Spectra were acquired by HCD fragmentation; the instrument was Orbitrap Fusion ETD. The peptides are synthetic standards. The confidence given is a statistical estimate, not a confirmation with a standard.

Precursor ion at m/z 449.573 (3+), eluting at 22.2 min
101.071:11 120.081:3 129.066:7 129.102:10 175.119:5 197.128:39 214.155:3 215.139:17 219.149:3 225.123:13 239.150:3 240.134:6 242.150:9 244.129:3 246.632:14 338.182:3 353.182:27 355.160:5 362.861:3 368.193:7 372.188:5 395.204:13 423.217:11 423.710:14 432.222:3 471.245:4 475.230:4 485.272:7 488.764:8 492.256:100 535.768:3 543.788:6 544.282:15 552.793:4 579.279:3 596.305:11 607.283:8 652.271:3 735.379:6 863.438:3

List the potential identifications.
EIQLQKDPGYR
Assignment confidence: near certain, 99%

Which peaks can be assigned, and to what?
Imm-Q 101.071, y(1) 175.119, internal IQ-CO 214.155, a(2) 215.139, b(2)-H2O 225.123, internal IQ 242.150, internal KD 244.129, y(4) 2+ 246.632, y(2) 338.182, b(3)-H2O 353.182, y(6) 2+ 368.193, internal QKD 372.188, y(3) 395.204, y(7)-H2O 2+ 423.217, y(7)-NH3 2+ 423.710, y(7) 2+ 432.222, y(4)-NH3 475.230, internal LQKD 485.272, y(8) 2+ 488.764, y(4) 492.256, y(9)-H2O 2+ 543.788, y(9)-NH3 2+ 544.282, y(9) 2+ 552.793, y(5) 607.283, y(6) 735.379, y(7) 863.438

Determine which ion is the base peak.
Peak at m/z 492.256, assigned y(4): the last 4 residues (PGYR), charge 1+.

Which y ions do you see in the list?
y1, y2, y3, y4, y5, y6, y7, y8 and y9.

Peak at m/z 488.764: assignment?
The peak at m/z 488.764 belongs to y(8) 2+, i.e. the last 8 residues (LQKDPGYR), charge 2+.